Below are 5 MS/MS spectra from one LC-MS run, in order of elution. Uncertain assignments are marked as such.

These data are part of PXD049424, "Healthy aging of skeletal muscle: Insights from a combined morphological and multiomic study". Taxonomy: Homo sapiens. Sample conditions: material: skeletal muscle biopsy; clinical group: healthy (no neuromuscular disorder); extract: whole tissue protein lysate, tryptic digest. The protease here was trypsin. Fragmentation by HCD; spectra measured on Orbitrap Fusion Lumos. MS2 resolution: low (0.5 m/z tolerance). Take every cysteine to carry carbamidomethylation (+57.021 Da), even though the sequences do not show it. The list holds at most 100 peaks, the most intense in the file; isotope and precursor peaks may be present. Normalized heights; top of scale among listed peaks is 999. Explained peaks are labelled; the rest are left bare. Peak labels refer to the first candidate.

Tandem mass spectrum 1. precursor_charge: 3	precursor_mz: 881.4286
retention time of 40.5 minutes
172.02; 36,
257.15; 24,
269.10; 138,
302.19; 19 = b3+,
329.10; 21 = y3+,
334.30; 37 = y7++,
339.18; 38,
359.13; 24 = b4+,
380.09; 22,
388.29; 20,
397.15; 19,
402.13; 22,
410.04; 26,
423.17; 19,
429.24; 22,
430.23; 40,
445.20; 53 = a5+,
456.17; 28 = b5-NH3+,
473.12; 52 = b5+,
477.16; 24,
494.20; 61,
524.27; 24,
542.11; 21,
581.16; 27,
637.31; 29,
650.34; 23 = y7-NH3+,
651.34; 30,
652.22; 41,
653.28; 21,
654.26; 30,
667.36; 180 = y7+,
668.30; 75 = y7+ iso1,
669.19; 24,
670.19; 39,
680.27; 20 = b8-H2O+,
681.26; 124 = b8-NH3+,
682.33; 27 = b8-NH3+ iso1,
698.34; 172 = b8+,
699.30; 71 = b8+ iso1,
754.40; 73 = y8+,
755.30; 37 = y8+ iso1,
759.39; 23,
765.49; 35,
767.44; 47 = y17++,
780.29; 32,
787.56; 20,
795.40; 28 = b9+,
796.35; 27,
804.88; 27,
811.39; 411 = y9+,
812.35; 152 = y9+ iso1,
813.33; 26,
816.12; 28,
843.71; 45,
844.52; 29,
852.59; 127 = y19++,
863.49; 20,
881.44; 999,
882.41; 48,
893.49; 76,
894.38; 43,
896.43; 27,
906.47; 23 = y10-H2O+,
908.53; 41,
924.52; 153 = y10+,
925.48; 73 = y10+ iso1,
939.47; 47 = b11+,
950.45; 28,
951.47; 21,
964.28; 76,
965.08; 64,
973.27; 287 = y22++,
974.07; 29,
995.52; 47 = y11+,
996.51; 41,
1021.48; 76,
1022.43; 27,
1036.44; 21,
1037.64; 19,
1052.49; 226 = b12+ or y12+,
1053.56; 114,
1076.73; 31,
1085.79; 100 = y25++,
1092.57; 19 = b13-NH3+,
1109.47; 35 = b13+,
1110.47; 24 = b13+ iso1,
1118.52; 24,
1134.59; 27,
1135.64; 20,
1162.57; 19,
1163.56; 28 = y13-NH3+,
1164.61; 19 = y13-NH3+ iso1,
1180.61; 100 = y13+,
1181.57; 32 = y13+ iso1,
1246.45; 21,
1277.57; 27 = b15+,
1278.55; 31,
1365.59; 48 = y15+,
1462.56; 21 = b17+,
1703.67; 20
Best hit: GFPGNPGAPGSP(ox)GPAGQQGAIGSP(ox)GPAGPR
Confidence: uncertain
Competing matches: GFPGNPGAPGSP(ox)GPAGQQGAIGSPGP(ox)AGPR (outside chance); GFPGNPGAP(ox)GSPGPAGQQGAIGSP(ox)GPAGPR (outside chance)
The peaks do not settle the modification site.

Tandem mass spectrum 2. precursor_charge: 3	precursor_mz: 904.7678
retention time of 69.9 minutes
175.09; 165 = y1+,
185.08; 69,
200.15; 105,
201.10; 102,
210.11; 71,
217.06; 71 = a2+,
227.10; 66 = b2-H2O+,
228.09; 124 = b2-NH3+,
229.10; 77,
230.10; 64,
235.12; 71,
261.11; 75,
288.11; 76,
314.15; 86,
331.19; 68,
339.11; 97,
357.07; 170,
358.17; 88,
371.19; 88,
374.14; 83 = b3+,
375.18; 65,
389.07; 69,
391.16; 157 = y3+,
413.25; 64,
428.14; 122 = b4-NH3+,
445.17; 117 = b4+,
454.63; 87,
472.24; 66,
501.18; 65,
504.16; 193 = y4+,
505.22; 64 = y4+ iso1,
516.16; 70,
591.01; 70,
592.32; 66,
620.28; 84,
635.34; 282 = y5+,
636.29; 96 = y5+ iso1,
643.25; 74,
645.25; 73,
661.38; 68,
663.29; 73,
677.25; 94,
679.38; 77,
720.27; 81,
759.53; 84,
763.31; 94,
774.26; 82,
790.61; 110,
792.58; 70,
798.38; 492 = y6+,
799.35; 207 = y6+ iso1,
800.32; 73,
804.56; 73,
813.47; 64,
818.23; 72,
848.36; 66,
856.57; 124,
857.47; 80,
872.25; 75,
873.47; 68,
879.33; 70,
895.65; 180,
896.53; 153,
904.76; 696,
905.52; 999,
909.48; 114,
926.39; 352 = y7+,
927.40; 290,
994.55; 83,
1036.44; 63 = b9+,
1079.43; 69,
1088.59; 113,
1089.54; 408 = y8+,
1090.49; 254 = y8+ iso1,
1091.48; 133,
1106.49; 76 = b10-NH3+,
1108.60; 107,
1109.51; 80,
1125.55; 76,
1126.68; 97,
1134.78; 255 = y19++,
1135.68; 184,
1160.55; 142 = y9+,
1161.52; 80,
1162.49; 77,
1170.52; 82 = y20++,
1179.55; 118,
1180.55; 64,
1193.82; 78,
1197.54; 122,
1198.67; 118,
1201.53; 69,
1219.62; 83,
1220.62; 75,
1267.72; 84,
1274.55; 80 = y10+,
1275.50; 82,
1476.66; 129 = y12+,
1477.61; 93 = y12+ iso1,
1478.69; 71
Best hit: R(cit)SEAPPHIFSISDNAYQYMLTDR
Confidence: probable

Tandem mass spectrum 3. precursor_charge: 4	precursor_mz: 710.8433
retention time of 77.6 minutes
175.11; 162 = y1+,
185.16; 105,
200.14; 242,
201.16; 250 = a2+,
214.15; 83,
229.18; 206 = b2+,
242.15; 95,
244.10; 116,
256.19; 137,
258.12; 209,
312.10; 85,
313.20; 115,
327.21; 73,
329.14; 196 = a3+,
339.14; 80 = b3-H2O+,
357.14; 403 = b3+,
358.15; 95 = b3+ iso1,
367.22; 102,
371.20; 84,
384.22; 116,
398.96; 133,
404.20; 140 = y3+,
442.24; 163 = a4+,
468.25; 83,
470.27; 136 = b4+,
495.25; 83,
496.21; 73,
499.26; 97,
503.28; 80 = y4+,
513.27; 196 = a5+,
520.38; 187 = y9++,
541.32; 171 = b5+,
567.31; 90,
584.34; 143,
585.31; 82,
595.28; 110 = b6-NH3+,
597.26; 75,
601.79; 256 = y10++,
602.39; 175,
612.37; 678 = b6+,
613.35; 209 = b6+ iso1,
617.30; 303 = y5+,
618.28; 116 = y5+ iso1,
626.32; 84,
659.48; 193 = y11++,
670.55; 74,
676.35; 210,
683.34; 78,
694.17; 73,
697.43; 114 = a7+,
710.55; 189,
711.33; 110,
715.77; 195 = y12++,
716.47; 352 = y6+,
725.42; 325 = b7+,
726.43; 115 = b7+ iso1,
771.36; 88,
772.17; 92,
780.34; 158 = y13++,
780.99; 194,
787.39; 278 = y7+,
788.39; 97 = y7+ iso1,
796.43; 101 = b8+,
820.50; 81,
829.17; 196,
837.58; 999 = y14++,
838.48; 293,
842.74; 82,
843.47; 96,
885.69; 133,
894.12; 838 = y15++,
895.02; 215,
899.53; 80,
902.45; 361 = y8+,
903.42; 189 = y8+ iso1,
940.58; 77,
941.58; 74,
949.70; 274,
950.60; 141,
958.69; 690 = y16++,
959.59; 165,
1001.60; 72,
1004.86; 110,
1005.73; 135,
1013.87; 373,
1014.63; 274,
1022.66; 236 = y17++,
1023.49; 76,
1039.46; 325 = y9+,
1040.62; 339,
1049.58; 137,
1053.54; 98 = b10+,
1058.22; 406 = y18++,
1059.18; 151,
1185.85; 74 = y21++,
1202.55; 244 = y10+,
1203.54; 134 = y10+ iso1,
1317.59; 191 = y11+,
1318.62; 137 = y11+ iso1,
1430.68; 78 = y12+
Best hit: VEQIAAIAQELNELDYHDAVNVNDR as its M+1 isotope
Confidence: uncertain
Competing matches: VEQIAAIAQELN(deam)ELDYHDAVNVNDR (outside chance); VEQIAAIAQ(deam)ELNELDYHDAVNVNDR (outside chance)

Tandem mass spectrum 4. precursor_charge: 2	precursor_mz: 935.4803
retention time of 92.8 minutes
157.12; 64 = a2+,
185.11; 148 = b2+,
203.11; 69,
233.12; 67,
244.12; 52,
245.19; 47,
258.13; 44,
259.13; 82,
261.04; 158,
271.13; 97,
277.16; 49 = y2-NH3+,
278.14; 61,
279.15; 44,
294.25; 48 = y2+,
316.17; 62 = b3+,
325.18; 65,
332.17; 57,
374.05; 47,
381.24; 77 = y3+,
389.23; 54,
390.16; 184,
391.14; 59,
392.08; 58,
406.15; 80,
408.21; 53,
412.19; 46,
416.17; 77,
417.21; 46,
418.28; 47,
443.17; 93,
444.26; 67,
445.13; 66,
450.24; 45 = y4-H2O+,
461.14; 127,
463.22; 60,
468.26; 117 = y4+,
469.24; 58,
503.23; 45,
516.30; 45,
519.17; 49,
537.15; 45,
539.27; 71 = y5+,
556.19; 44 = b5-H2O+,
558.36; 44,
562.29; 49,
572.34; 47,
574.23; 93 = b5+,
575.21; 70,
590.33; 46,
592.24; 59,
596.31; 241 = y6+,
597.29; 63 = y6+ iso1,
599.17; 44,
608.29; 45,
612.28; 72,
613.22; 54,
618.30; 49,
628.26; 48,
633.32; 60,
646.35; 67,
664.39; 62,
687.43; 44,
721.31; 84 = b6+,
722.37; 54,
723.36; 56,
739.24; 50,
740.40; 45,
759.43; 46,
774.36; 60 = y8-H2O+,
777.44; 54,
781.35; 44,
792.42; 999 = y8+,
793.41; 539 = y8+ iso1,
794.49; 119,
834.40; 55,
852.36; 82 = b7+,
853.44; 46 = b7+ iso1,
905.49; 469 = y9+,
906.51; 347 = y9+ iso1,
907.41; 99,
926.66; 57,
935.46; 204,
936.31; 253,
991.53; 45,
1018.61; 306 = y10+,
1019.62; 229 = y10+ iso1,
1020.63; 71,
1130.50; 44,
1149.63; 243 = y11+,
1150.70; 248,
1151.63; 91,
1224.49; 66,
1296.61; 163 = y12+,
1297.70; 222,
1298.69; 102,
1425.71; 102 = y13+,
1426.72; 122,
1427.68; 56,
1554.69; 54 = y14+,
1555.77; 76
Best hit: LAMQ(deam)EFMILPVGASSFK
Confidence: probable

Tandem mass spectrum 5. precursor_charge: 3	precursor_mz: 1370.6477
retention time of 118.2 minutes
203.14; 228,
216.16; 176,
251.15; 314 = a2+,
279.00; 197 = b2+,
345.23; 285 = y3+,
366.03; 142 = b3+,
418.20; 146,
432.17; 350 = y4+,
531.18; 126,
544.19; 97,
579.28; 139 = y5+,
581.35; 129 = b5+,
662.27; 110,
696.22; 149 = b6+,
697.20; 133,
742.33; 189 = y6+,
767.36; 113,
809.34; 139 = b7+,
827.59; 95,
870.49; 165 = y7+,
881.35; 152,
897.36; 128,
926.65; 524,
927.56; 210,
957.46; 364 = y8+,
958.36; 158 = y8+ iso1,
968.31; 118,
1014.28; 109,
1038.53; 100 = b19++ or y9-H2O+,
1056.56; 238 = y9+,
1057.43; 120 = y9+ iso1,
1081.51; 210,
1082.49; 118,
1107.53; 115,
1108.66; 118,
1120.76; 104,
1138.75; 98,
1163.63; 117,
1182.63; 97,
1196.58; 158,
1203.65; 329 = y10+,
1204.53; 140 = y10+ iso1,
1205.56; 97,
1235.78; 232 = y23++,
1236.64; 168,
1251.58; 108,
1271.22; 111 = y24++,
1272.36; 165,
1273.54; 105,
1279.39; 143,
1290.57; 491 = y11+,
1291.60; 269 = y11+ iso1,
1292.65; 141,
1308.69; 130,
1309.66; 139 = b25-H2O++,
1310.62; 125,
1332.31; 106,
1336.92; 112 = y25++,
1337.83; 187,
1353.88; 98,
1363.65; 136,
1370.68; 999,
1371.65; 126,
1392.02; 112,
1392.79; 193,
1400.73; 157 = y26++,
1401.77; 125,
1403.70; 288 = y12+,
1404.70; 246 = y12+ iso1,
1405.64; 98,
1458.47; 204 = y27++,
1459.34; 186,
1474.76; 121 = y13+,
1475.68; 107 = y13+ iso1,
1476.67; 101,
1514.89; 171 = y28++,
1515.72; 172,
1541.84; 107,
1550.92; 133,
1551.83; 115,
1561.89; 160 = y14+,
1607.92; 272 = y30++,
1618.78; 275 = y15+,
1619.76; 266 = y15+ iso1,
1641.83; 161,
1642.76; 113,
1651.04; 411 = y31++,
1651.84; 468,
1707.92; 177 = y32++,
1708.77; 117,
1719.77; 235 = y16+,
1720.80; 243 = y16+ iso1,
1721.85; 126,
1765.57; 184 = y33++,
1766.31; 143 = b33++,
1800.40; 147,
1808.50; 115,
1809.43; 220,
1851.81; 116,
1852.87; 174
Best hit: FMSQSDISN(deam)AIDQMAHIGQTTLTGSALSFVSQYFSPTK
Confidence: uncertain
Competing matches: FMSQSDISNAIDQ(deam)MAHIGQTTLTGSALSFVSQYFSPTK (outside chance); FMSQSDISNAIDQMAHIGQTTLTGSALSFVSQYFSPTK as its M+1 isotope (outside chance); FMSQSDISNAIDQMAHIGQ(deam)TTLTGSALSFVSQYFSPTK (outside chance)